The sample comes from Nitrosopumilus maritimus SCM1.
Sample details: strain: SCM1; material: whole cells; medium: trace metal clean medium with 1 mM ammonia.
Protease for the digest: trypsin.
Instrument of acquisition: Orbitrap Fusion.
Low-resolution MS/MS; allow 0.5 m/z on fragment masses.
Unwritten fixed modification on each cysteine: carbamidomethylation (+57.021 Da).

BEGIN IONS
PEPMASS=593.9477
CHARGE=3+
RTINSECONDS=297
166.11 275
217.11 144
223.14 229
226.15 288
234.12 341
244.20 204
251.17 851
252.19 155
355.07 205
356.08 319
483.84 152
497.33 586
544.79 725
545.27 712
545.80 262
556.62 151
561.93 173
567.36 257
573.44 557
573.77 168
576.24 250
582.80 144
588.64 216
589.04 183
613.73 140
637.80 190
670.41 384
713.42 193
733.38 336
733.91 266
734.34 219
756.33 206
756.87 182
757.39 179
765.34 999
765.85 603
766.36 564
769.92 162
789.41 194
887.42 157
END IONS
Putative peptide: LHPQGHSYM[Oxidation]SEPPQR
Posterior probability: 90%
PTMs: oxidation on M9
Formula: C76H114N24O24S
Precursor mass error: +3.0 ppm
Bond coverage: 5 of 14
Source protein: Antibiotic biosynthesis monooxygenase (Nmar_1116, A9A4N4)
Protein's organism: Nitrosopumilus maritimus
Precursor neutral mass: 1778.821 Da
Order not shown by the fragments: P3-H6, S7-M9, S10-E11, P12-R15
Interpreted peaks:
* 223.14 = a2
* 251.17 = b2
* 497.33 = y4
* 556.62 = y14+++
* 670.41 = b6
* 713.42 = y6
* 765.34 = y13++